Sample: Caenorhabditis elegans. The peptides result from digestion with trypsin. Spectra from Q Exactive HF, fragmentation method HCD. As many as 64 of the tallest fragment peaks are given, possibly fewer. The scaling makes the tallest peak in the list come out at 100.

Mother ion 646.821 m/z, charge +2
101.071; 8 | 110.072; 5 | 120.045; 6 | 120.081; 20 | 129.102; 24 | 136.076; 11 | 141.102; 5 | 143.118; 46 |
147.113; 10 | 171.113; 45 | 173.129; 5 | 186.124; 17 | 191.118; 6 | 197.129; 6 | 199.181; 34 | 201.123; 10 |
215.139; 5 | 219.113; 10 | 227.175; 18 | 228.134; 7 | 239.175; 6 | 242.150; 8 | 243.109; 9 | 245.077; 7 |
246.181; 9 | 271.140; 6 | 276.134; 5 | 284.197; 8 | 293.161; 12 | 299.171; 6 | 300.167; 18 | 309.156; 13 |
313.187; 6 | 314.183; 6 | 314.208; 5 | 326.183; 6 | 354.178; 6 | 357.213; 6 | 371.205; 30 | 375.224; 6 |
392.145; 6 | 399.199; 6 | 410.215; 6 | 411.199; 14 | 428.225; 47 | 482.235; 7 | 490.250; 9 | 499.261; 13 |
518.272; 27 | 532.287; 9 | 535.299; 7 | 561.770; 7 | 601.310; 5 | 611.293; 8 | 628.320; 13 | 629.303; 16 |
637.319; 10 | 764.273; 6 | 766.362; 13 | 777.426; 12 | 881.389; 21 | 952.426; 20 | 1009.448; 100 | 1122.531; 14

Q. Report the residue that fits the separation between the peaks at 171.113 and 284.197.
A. Delta = 113.084; match: leucine or isoleucine (L/I) (residue mass 113.084).

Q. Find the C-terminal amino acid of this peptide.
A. It is lysine (K).

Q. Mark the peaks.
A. 147.113 [y1 +K]; 246.181 [y2 +V]; 375.224 [y3 +E]; 490.250 [y4 +D]; 637.319 [y5 +F]; 766.362 [y6 +E]; 881.389 [y7 +D]; 952.426 [y8 +A]; 1009.448 [y9 +G]; 1122.531 [y10 +I]; 561.770 [y10^2+]; 171.113 [b2 +GL]; 284.197 [b3 +I]; 129.102 [y1-18]; 357.213 [y3-18]; 143.118 [a2]; 242.150 [int IGA]; 392.145 [int DEF]; 120.081 [F immonium]

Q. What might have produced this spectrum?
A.
- GLIGADEFDEVK - 99%

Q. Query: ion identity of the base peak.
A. m/z 1009.448 represents y9, namely the last 9 residues (GADEFDEVK), charge 1+.

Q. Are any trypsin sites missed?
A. Missed sites: 0.

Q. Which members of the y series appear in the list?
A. y1, y2, y3, y4, y5, y6, y7, y8, y9 and y10.